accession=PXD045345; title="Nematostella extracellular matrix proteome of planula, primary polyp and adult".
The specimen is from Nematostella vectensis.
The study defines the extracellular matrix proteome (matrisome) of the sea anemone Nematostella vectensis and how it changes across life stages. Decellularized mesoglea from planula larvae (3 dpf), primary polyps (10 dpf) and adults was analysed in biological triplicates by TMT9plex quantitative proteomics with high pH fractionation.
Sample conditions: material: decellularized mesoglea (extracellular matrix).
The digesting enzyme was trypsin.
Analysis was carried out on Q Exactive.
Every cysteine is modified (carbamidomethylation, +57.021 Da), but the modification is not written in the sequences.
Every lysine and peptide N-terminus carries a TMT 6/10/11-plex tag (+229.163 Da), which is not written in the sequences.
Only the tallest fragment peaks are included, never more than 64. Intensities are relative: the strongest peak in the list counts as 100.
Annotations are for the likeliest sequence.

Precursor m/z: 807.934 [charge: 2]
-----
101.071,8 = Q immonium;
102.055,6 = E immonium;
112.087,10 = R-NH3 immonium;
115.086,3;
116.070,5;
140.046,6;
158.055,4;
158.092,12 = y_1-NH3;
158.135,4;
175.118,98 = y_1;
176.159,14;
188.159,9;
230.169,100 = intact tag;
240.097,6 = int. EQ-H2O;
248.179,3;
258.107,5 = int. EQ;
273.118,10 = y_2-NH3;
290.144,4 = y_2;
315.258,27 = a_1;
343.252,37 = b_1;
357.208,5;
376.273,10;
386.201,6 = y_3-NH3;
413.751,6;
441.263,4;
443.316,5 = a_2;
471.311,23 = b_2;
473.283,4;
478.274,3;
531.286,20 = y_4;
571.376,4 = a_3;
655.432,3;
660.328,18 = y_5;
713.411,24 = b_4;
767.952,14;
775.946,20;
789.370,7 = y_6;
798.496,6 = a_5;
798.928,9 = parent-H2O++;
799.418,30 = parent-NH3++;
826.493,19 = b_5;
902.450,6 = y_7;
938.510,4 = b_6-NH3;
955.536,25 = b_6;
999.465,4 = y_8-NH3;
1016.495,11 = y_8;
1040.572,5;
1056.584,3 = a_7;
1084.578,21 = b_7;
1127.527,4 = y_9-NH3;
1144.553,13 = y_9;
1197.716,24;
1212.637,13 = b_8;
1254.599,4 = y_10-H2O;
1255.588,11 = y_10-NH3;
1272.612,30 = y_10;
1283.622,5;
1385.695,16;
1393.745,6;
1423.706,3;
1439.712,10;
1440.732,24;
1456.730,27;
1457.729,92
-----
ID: LQQNLEEQLDR (prob. 0.99)
Explained intensity: 66%; Bonds covered: 10 of 10; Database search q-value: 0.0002; Protein: Beta-catenin-interacting ICAT domain-containing protein (NEMVEDRAFT_v1g175999, A7T0N0); Protein positions: 12-22; Taxon: Nematostella vectensis